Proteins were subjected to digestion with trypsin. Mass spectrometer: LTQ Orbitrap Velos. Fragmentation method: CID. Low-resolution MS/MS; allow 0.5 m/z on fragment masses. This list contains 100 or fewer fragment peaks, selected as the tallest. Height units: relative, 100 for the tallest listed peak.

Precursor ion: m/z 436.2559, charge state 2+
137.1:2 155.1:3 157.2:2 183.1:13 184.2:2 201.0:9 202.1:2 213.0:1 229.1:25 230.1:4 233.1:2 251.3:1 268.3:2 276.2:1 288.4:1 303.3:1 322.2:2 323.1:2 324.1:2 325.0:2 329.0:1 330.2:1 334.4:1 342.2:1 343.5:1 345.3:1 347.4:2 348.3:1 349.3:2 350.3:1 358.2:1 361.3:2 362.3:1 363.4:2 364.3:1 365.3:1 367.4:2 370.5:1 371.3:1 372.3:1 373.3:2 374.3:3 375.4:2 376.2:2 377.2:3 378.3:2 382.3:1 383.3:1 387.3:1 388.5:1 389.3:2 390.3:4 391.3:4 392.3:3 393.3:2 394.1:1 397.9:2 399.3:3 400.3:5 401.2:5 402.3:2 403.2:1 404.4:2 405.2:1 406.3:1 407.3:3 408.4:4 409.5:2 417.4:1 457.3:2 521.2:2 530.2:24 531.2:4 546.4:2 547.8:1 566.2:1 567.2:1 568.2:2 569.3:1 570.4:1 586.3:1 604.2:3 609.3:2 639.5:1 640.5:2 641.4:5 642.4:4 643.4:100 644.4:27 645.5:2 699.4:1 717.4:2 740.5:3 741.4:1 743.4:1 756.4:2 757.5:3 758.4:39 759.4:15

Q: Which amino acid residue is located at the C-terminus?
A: Lysine (K)

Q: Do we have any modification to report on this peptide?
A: Yes. Mods: a heavy SILAC label on K7.

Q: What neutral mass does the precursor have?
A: Neutral mass = 2 × (m/z − 1.00728) = 870.497 Da.

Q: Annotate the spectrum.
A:
155.1  y1
530.2  y4
643.4  y5
322.2  y5++
758.4  y6
229.1  b2
604.2  b5
740.5  y6-H2O
201.0  a2
531.2  y4 isotope
644.4  y5 isotope
759.4  y6 isotope

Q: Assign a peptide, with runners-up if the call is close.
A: LDLDFLK[+8.0142] (99%)

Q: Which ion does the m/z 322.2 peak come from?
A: m/z 322.2 = y5++; the last 5 residues (LDFLK), charge 2+.